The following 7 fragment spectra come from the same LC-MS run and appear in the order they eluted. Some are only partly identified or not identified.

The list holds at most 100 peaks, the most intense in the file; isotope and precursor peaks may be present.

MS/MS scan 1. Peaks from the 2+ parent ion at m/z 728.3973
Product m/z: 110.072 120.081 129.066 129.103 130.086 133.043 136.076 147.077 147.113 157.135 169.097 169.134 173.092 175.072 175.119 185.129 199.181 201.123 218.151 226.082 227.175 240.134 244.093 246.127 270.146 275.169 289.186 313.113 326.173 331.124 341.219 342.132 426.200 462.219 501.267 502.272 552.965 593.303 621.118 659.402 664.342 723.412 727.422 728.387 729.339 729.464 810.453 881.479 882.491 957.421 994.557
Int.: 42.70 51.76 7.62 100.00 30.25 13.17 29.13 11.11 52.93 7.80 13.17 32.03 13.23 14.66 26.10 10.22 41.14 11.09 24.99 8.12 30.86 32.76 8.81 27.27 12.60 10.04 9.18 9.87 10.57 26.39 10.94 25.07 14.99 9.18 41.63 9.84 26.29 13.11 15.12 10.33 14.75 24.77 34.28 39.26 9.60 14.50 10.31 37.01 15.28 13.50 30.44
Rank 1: SSSSLLASPSHIAAK
Reliability: high, 99%
Alternatives: none close
Modifications: none | Organism: Mus musculus
Ions assigned:
immonium H: 110.072
y1-H2O: 129.103
y1-NH3: 130.086
a2: 147.077
y1: 147.113
b2: 175.072
y2-NH3: 201.123
y2: 218.151
b3-H2O: 244.093
y3: 289.186
b4-H2O: 331.124
b5: 462.219
y7: 723.412
y8: 810.453
y9: 881.479
y10: 994.557

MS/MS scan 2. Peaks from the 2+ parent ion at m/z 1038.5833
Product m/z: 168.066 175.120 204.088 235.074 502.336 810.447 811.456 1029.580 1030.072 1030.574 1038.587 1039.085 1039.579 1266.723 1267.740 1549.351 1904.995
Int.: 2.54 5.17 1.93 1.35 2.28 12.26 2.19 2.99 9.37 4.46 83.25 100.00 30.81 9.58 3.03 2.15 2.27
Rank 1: SALGRPLDKHEGALETLLR
Reliability: low, 60%
Alternatives: none close
Ions assigned:
y1: 175.120
y4: 502.336
b8: 810.447
b8 iso1: 811.456
parent-H2O 2+: 1029.580
parent-NH3 2+: 1030.072
parent-NH3 2+ iso1: 1030.574
parent 2+: 1038.587
parent 2+ iso1: 1039.085
parent 2+ iso2: 1039.579
y11: 1266.723

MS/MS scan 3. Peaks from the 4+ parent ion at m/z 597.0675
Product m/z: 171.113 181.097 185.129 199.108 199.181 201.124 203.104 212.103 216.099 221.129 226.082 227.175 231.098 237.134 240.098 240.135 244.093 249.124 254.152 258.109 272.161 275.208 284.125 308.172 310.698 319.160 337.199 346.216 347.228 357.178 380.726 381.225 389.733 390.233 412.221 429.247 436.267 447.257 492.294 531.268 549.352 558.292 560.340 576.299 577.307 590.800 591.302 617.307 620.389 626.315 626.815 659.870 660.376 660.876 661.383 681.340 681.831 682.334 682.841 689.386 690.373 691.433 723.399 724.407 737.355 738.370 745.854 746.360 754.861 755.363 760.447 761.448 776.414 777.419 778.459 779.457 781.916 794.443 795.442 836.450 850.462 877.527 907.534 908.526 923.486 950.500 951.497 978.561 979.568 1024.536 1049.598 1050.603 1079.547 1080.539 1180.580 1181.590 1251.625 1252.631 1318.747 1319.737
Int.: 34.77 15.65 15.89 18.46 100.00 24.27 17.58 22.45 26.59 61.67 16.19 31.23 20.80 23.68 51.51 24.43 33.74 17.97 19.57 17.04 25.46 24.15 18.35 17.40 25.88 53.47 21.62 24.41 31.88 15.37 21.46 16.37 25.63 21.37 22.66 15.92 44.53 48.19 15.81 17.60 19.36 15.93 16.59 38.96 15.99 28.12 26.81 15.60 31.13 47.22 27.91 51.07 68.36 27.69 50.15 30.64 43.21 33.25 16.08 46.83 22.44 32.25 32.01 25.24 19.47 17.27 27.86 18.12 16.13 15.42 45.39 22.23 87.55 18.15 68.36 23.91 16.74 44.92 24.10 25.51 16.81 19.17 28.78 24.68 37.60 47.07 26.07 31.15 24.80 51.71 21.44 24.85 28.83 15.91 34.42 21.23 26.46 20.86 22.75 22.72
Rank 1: KAHVLAASVEQATENFLEKGDK
Reliability: high, 99%
Alternatives: none close
Modifications: none | Organism: Mus musculus
Ions assigned:
LA internal: 185.129
TE-CO internal: 203.104
EN-CO internal: 216.099
EN-H2O internal: 226.082
TE internal: 231.098
HV internal: 237.134
EQ-H2O internal: 240.098
EN internal: 244.093
EQ internal: 258.109
AHV internal: 308.172
b6 2+: 310.698
y3: 319.160
b3: 337.199
b7 2+: 346.216
VEQ internal: 357.178
b8-H2O 2+: 380.726
b8-H2O 2+ iso1: 381.225
b8 2+: 389.733
b8 2+ iso1: 390.233
y4-H2O: 429.247
b4: 436.267
y4: 447.257
y9-H2O 2+: 531.268
b5: 549.352
y5-H2O: 558.292
y5: 576.299
y5 iso1: 577.307
y10 2+: 590.800
y10 2+ iso1: 591.302
y11-H2O 2+: 617.307
b6: 620.389
y11 2+: 626.315
y11 2+ iso1: 626.815
y12-H2O 2+: 681.340
y12-NH3 2+: 681.831
y12-NH3 2+ iso1: 682.334
y12-NH3 2+ iso2: 682.841
y6: 689.386
b7: 691.433
y13-H2O 2+: 745.854
y13-H2O 2+ iso1: 746.360
y13 2+: 754.861
y13 2+ iso1: 755.363
b8-H2O: 760.447
b8-H2O iso1: 761.448
b8: 778.459
b8 iso1: 779.457
y7: 836.450
b9: 877.527
y8: 950.500
y8 iso1: 951.497
y9: 1079.547
y10: 1180.580
y10 iso1: 1181.590
y11: 1251.625
y11 iso1: 1252.631

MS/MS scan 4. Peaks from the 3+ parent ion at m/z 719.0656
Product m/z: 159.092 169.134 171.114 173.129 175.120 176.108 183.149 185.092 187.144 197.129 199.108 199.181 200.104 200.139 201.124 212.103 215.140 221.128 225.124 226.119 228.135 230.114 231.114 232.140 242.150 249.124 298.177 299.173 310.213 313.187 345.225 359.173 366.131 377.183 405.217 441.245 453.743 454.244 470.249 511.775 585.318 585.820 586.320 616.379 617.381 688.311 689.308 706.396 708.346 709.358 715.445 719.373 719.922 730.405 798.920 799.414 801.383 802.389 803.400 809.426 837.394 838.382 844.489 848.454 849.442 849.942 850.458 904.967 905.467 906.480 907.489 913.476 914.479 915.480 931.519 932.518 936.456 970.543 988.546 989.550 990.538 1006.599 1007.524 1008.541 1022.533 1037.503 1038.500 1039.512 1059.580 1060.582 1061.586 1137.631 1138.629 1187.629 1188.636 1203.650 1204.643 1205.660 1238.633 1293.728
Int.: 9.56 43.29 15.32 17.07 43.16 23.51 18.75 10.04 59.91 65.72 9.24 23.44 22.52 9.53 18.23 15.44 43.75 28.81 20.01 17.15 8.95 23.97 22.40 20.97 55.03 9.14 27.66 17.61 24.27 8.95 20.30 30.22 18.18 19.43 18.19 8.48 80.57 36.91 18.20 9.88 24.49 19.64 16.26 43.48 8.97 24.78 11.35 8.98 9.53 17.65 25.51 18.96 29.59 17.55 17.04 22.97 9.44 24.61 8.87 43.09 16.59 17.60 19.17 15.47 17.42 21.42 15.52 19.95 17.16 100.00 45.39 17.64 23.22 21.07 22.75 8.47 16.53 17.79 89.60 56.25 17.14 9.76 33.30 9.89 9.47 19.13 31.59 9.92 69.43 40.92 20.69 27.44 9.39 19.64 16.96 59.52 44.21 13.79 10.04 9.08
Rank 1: IQQALTSPLPVTPPLEGTHR
Reliability: high, 99%
Alternatives: none close
Modifications: none | Organism: Mus musculus
Ions assigned:
y1: 175.120
b2-NH3: 225.124
b2: 242.150
SPL internal: 298.177
LPV internal: 310.213
QAL internal: 313.187
y7 2+: 405.217
b4: 441.245
y8 2+: 453.743
y8 2+ iso1: 454.244
y4: 470.249
y7: 809.426
y8: 906.480
y8 iso1: 907.489
y9: 1007.524
y11: 1203.650
y11 iso1: 1204.643

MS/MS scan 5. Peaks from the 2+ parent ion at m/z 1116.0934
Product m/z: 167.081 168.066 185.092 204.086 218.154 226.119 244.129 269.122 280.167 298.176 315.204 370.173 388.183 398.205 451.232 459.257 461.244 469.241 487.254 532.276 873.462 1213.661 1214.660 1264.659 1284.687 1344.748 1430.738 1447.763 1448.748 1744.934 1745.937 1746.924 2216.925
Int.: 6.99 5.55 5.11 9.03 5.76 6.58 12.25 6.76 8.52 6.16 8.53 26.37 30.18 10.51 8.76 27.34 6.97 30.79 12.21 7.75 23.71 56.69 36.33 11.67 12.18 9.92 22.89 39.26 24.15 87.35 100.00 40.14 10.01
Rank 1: AATSGVPSIYAPSIYTHLSPAK
Reliability: fairly high, 90%
Alternatives: none close
Modifications: none | Organism: Mus musculus
Ions assigned:
PS-H2O internal: 167.081
PS internal: 185.092
y2: 218.154
b3-H2O: 226.119
b3: 244.129
y3-NH3: 298.176
y3: 315.204
b5-H2O: 370.173
b5: 388.183
a6: 459.257
PSIY internal: 461.244
b6-H2O: 469.241
b6: 487.254
PSIYA internal: 532.276
y11: 1213.661
y11 iso1: 1214.660
y12: 1284.687
y13-NH3: 1430.738
y13: 1447.763
y16: 1744.934
y16 iso1: 1745.937

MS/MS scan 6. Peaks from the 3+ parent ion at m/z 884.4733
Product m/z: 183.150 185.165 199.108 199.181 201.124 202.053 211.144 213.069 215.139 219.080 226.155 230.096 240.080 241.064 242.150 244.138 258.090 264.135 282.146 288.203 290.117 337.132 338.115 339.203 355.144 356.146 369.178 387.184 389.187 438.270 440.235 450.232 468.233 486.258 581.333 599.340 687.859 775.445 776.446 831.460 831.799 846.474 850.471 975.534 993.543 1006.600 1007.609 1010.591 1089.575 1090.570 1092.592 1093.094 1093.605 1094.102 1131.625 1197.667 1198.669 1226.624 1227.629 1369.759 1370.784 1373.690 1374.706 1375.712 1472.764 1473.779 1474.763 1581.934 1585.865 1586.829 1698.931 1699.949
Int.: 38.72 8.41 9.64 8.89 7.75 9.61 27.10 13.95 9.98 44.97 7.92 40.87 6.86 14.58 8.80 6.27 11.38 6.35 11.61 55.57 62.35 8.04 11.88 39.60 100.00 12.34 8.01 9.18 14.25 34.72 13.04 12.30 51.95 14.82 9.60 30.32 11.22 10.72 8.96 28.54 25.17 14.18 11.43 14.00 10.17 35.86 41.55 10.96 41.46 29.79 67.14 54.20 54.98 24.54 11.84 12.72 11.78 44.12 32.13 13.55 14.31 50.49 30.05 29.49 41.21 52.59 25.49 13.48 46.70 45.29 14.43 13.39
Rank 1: C[+57.0215]PPLPTTSVIIVFHNEAWSTLLR
Reliability: high, 99%
Alternatives: none close
Modifications: carbamidomethylation on C1
Ions assigned:
PL-CO internal: 183.150
PT internal: 199.108
PL internal: 211.144
TL internal: 215.139
a2: 230.096
b2-H2O: 240.080
b2: 258.090
y2: 288.203
b3-H2O: 337.132
b3: 355.144
b3 iso1: 356.146
PTTS internal: 387.184
a4: 440.235
b4: 468.233
PTTSV internal: 486.258
PTTSVI internal: 599.340
y6: 775.445
y6 iso1: 776.446
y7: 846.474
y8: 975.534
y17 2+: 993.543
y9: 1089.575
y9 iso1: 1090.570
y19 2+: 1092.592
y19 2+ iso1: 1093.094
y19 2+ iso2: 1093.605
y19 2+ iso3: 1094.102
y21 2+: 1197.667
y10: 1226.624
y10 iso1: 1227.629
y11: 1373.690
y12: 1472.764
y12 iso1: 1473.779
y13: 1585.865
y14: 1698.931
y14 iso1: 1699.949

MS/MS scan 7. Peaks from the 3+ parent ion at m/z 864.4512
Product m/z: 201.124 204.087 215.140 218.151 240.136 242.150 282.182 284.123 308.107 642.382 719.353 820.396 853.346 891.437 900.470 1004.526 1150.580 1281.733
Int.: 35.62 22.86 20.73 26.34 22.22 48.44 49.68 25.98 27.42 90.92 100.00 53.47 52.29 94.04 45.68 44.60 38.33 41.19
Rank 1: FC[+57.0215]SETIDIIQPALVLATGDLTDAK
Reliability: fairly high, 90%
Alternatives: none close
Modifications: carbamidomethylation on C2 | Organism: Mus musculus
Ions assigned:
y2-NH3: 201.124
TI internal: 215.140
y2: 218.151
IQ internal: 242.150
PAL internal: 282.182
b2: 308.107
y7: 719.353
y8: 820.396
b7: 853.346
y9: 891.437
y10: 1004.526

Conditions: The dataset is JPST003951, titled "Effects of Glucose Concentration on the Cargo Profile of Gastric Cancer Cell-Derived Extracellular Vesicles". Biological source: Mus musculus. Recorded for this sample: strain: GAN-KP gastric cancer cells; material: extracellular vesicles from conditioned medium. Digestion of the proteins employed trypsin. For these measurements the instrument was Q Exactive.